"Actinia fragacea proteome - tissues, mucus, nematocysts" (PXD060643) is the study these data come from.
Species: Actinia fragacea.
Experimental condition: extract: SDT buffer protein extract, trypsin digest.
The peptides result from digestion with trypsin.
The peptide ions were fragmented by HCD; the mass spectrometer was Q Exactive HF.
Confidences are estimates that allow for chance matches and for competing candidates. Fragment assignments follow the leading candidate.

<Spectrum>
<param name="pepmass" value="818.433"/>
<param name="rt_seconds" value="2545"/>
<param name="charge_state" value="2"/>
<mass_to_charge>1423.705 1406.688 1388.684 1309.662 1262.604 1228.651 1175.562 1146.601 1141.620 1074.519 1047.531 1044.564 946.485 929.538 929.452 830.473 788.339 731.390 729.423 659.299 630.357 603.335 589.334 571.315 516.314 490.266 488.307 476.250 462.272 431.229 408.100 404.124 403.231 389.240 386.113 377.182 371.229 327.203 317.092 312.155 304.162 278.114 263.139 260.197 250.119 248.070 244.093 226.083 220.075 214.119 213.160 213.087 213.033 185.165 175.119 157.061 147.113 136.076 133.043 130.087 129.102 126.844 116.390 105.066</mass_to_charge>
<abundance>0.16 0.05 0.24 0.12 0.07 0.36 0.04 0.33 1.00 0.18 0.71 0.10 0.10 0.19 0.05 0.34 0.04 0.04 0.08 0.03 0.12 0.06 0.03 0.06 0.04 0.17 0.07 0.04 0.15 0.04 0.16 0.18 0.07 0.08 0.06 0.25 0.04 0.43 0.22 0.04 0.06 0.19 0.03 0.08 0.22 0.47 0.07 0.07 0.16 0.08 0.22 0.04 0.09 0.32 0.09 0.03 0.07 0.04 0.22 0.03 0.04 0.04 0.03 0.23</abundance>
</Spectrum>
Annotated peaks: none made
Match: unknown